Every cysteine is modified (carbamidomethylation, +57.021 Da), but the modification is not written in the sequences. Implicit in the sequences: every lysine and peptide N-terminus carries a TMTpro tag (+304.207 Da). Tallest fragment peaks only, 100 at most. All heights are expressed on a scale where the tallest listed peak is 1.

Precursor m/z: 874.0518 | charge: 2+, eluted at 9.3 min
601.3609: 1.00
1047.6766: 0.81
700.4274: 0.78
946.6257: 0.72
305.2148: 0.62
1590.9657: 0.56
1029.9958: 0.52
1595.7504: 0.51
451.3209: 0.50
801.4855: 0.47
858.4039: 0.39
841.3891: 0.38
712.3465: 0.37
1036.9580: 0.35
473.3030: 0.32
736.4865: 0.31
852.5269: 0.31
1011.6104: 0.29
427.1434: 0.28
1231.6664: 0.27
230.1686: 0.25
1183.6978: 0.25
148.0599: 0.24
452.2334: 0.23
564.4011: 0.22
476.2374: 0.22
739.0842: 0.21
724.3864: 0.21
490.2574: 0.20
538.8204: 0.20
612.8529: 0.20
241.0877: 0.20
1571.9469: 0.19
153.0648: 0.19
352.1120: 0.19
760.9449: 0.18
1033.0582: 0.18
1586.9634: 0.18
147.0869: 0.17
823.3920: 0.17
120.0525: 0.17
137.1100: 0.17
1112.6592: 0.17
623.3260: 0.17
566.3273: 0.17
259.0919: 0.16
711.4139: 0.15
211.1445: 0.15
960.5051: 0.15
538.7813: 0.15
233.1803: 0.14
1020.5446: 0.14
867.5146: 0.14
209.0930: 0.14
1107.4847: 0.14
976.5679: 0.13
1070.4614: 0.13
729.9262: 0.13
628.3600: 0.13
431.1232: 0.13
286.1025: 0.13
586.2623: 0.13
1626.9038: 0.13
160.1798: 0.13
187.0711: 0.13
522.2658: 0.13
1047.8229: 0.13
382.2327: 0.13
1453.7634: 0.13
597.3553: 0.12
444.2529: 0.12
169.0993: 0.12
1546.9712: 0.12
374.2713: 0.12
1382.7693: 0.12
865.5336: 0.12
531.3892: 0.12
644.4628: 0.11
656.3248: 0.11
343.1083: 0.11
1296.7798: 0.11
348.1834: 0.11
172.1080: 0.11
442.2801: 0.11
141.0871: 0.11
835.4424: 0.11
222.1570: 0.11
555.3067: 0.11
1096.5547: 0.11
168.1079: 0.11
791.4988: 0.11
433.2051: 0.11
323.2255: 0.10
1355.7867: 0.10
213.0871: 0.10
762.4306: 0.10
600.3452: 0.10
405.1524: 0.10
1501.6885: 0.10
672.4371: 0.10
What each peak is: 451.32 (y1 +K), 564.40 (y2 +L), 736.49 (y4 +TA), 946.63 (y6 +PL), 1047.68 (y7 +T), 473.30 (b2 +PA), 601.36 (b3 +Q), 700.43 (b4 +V), 801.49 (b5 +T), 1011.61 (b7 +PL), 1112.66 (b8 +T), 1183.70 (b9 +A), 1296.78 (b10 +L), 374.27 (a1), 672.44 (a4), 865.53 (prec-NH3²⁺), 305.21 (intact tag)
Peptide candidates:
#1 PAQVTPLTALK - almost certain
Elemental formula: C68[13C]14H141N15[15N]4O21; Precursor mass error: -0.6 ppm; Explained intensity: 32%; Neutral mass: 1746.089 Da; Residues the ladder does not order: P1-A2, P6-L7

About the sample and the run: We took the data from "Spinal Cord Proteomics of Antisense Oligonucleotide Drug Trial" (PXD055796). Sample: Homo sapiens. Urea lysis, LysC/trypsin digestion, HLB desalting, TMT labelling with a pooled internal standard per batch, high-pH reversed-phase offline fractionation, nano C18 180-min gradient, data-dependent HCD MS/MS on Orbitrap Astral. Recorded for this sample: run type: fraction series; material: spinal cord tissue; extract: high-pH reversed-phase peptide fraction; fraction: 28. The digest was prepared with trypsin. The instrument in this experiment was Orbitrap Astral; ions were fragmented by HCD.